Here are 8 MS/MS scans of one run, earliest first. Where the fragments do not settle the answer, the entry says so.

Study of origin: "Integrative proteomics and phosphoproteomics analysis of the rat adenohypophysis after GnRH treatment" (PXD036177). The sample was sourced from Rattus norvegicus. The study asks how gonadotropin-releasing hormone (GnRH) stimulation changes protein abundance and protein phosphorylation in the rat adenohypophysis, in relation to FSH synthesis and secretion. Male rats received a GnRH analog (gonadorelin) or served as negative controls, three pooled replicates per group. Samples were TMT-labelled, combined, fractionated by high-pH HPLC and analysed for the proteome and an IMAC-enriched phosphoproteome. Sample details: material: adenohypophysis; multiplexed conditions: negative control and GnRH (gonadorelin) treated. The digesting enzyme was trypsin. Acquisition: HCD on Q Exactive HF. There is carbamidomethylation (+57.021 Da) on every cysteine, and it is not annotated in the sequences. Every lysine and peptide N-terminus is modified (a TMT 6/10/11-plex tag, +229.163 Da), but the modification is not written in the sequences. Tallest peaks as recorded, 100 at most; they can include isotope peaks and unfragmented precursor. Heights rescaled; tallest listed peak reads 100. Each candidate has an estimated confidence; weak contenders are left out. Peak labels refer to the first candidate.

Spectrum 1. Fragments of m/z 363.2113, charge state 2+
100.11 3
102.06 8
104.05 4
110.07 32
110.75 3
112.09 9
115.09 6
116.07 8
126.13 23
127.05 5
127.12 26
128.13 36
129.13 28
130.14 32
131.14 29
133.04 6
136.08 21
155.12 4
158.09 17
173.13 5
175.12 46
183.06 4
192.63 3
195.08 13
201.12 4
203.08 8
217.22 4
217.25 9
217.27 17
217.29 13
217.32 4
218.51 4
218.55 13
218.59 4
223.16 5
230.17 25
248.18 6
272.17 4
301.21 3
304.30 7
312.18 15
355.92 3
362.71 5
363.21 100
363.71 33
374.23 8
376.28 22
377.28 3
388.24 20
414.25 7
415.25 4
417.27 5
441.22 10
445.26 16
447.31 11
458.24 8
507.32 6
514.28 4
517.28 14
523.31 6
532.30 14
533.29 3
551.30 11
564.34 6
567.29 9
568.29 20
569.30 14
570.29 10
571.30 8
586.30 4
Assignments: no assignments
Call: none found

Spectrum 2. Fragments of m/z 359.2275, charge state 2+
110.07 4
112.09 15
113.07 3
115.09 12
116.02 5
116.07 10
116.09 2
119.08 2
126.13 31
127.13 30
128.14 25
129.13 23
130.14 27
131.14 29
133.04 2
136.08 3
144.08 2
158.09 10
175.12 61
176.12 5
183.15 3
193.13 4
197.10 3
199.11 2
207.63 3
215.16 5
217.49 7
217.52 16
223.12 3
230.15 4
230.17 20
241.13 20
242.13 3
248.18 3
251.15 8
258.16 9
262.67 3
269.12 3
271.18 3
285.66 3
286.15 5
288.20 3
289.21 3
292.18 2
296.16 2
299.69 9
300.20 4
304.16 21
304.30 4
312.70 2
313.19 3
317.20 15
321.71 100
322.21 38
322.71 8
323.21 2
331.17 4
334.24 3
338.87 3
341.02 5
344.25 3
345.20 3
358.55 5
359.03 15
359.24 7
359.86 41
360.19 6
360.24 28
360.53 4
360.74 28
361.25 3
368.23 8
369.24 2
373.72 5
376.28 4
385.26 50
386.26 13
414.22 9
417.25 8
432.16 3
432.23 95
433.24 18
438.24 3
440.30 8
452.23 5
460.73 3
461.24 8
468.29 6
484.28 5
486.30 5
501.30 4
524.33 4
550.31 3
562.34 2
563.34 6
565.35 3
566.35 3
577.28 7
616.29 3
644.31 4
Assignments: no assignments
Call: none found

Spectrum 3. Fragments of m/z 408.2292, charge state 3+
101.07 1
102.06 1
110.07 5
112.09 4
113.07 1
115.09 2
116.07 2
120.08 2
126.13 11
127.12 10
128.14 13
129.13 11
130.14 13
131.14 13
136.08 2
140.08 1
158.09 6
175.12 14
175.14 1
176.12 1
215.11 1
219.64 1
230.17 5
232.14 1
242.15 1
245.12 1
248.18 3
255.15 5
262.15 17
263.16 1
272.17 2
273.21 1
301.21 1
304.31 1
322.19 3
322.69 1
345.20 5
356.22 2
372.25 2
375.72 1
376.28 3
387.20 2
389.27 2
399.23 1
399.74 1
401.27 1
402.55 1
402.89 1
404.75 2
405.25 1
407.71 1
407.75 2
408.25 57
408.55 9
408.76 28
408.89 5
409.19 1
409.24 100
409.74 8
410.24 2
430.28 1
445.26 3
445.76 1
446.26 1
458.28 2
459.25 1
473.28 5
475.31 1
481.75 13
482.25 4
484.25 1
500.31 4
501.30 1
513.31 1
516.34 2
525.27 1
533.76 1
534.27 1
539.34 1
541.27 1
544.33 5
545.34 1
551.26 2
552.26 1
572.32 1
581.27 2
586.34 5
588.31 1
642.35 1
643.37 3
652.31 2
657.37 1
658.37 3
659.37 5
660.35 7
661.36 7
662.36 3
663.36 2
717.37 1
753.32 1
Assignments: no assignments
Call: unknown

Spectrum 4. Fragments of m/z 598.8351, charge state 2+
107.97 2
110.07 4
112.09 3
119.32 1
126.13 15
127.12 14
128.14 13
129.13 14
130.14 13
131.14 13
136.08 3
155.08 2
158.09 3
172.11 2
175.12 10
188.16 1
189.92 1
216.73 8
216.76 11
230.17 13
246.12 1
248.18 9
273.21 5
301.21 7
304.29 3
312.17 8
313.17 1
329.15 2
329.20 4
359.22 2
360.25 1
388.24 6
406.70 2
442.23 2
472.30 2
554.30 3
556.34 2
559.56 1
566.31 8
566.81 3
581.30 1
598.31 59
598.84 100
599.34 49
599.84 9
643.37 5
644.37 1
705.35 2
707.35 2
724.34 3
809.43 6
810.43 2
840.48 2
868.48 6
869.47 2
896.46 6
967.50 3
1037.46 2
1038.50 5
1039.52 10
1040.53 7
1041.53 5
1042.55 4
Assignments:
| m/z | ion |
|---|---|
| 175.12 | y1 +R |
| 329.20 | y3 +PG |
| 554.30 | y6 +PGA |
| 809.43 | y9 +PAS |
| 896.46 | y10 +S |
| 301.21 | b1 +A |
| 388.24 | b2 +S |
| 556.34 | b4 +PA |
| 643.37 | b5 +S |
| 868.48 | b8 +PGA |
| 158.09 | y1-NH3 |
| 312.17 | y3-NH3 |
| 273.21 | a1 |
| 360.25 | a2 |
| 840.48 | a8 |
| 598.84 | precursor++ |
| 112.09 | immonium R-NH3 |
| 230.17 | whole tag |
| 126.13 | reporter |
| 127.12 | reporter |
| 128.14 | reporter |
| 129.13 | reporter |
| 130.14 | reporter |
| 131.14 | reporter |
| 599.34 | precursor++ iso1 |
| 599.84 | precursor++ iso2 |
| 644.37 | b5 iso1 |
| 810.43 | y9 iso1 |
| 869.47 | b8 iso1 |
Call: ASPASPGAPGR
Conf.: 0.85
Formula: C48[13C]4H86N15[15N]O16
Error: +3.7 ppm
Bonds covered: 6 of 10
Organism: Rattus norvegicus

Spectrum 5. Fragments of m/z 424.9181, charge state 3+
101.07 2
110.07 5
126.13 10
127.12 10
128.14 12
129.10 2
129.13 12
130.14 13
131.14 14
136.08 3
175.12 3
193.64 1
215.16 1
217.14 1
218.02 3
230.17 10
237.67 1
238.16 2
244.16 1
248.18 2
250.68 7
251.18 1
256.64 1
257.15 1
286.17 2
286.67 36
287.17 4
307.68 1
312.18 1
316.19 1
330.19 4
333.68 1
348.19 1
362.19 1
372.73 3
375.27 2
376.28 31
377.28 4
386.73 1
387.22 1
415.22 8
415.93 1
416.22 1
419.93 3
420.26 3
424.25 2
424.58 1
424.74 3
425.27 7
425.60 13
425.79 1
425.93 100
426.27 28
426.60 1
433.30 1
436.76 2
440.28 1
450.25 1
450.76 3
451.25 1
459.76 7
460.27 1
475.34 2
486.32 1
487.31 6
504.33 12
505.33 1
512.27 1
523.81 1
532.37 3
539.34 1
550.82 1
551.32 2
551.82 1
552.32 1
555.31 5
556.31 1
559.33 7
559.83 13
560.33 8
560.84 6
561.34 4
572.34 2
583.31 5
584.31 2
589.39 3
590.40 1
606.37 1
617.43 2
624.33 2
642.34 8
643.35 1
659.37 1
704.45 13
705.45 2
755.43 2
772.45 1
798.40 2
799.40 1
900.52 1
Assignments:
| m/z | ion |
|---|---|
| 175.12 | y1 +R |
| 312.18 | y2 +H |
| 572.34 | y4 +FL |
| 286.67 | y4++ |
| 659.37 | y5 +S |
| 330.19 | y5++ |
| 772.45 | y6 +L |
| 386.73 | y6++ |
| 555.31 | y4-NH3 |
| 642.34 | y5-NH3 |
| 755.43 | y6-NH3 |
| 348.19 | int LSF |
| 110.07 | immonium H |
| 230.17 | whole tag |
| 126.13 | reporter |
| 127.12 | reporter |
| 128.14 | reporter |
| 129.13 | reporter |
| 130.14 | reporter |
| 131.14 | reporter |
| 287.17 | y4++ iso1 |
| 556.31 | y4-NH3 iso1 |
| 643.35 | y5-NH3 iso1 |
Call: DRLSFLHR
Conf.: 0.35

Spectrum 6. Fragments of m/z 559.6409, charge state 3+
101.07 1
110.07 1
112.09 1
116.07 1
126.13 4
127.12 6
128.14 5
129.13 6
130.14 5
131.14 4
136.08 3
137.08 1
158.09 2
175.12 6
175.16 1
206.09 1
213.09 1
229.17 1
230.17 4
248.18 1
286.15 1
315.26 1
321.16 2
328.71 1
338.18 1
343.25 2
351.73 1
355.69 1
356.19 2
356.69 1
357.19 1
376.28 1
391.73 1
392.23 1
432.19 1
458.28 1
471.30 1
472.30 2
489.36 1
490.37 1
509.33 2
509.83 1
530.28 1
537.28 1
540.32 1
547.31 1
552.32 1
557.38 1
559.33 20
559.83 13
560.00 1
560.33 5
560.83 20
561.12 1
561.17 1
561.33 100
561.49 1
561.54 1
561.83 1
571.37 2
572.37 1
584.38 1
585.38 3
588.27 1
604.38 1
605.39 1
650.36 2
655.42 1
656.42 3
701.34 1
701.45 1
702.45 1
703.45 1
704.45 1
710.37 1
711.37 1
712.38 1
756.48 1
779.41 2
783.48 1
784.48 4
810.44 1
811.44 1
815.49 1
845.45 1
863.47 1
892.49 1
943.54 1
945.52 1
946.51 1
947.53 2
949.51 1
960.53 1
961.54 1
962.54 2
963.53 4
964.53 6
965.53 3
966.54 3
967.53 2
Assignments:
| m/z | ion |
|---|---|
| 175.12 | y1 +R |
| 588.27 | y5 |
| 537.28 | y10++ |
| 343.25 | b1 +L |
| 863.47 | b7 |
| 158.09 | y1-NH3 |
| 845.45 | b7-H2O |
| 315.26 | a1 |
| 112.09 | immonium R-NH3 |
| 230.17 | whole tag |
| 126.13 | reporter |
| 127.12 | reporter |
| 128.14 | reporter |
| 129.13 | reporter |
| 130.14 | reporter |
| 131.14 | reporter |
Call: LSSSSATLLNSPDR
Conf.: 0.60
Not ruled out: IEVQDTSGGTTALR (0.15)
Different peptides fit this precursor.

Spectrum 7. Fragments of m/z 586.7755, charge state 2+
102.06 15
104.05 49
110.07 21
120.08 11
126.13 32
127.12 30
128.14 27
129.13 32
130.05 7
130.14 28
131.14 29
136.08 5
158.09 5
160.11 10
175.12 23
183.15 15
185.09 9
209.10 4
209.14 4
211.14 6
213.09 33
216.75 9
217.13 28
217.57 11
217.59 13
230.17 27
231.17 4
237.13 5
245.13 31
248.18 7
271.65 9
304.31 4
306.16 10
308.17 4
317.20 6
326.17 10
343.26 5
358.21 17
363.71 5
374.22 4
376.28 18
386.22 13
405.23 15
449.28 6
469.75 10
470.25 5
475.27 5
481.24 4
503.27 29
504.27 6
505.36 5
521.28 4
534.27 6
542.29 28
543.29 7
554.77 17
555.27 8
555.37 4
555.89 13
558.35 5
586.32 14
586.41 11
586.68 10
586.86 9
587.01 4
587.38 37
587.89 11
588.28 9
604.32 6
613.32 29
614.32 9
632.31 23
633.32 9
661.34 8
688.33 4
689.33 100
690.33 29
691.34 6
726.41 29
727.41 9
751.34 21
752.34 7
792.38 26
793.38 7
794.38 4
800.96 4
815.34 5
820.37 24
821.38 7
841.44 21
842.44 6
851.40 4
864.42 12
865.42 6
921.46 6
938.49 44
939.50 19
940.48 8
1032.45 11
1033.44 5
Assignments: no assignments
Call: unknown

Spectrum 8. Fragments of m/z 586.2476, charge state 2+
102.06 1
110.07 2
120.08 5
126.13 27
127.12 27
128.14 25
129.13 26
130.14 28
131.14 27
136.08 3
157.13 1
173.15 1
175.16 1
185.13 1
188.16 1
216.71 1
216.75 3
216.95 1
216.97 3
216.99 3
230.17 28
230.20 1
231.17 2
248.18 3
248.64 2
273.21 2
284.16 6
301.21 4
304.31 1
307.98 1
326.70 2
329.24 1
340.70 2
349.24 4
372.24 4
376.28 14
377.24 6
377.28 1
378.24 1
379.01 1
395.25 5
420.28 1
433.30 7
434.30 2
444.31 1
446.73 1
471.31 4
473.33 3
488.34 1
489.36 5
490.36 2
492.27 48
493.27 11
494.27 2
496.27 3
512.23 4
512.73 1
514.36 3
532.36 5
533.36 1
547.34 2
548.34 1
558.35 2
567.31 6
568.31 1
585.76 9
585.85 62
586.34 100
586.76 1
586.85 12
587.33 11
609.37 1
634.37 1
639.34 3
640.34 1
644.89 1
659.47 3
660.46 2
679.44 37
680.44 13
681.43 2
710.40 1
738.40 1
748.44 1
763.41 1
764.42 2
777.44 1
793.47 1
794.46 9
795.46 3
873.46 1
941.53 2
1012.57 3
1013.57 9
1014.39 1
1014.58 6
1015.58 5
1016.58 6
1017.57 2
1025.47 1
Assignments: no assignments
Call: no peptide assigned